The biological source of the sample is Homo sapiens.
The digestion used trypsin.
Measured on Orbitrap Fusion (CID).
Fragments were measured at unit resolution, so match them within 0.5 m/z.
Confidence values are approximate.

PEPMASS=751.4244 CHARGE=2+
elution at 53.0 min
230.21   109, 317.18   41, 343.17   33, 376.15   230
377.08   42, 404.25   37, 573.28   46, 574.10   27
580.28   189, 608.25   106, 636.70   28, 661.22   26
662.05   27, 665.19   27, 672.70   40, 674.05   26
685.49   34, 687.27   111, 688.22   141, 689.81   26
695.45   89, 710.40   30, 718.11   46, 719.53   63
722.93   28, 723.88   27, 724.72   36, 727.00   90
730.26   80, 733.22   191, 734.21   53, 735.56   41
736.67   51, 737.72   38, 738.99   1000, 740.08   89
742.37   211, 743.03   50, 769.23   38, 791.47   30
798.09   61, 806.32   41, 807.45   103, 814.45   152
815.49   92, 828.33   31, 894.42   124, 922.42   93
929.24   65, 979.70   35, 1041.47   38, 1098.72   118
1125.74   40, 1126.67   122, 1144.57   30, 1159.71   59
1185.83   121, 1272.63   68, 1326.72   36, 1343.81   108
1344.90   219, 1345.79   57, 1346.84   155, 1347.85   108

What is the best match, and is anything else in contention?
(tmt)-SSGFSGK(ac)GFK(tmt)
Match confidence: very strong, 99%

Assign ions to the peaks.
{"y_3": 580.28, "y_5": 807.45, "y_6": 894.42, "y_7": 1041.47, "y_8": 1098.72, "y_9": 1185.83, "b_1": 317.18, "b_4": 608.25, "b_5": 695.45, "b_7": 922.42, "b_9": 1126.67, "y_1 or a_2": 376.15, "p-H2O++": 742.37}

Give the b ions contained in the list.
b1, b4, b5, b7 and b9.

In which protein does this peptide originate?
Probable ATP-dependent RNA helicase DDX46 (DDX46, Q7L014), residues 770 to 779.